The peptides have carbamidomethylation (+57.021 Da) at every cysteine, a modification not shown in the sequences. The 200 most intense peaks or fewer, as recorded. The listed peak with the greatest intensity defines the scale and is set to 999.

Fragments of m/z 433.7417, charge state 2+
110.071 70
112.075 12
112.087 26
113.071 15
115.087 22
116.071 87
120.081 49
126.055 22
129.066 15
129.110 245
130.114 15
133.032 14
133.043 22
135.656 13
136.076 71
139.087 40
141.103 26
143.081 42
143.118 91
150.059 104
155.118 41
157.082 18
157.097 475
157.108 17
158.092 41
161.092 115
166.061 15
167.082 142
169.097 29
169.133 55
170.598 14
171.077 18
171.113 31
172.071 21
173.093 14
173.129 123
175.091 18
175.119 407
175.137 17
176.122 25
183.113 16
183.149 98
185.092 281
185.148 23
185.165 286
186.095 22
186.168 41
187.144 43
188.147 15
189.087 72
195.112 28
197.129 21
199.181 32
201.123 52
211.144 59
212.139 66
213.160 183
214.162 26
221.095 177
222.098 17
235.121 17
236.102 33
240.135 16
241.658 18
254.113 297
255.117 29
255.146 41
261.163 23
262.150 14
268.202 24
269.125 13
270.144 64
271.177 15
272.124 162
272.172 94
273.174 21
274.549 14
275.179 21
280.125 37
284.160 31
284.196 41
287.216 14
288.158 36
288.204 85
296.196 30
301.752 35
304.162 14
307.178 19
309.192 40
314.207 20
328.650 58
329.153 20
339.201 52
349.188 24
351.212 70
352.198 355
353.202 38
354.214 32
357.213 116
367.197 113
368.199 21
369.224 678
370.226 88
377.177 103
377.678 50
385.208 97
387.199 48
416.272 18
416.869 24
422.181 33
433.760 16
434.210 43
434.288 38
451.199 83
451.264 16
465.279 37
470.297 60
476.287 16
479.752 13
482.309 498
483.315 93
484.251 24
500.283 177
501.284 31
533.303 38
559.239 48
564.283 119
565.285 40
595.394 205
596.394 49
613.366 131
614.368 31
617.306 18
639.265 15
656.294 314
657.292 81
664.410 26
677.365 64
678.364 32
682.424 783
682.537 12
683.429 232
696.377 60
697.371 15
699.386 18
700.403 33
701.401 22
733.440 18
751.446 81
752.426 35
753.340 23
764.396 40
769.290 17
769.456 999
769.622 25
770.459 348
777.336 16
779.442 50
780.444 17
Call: no reliable match
Neutral mass: 865.469 Da

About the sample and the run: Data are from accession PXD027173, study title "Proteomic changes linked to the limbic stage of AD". Biological source: Homo sapiens. Digestion of the proteins employed trypsin. The measurements used Q Exactive HF as the mass spectrometer and HCD for fragmentation.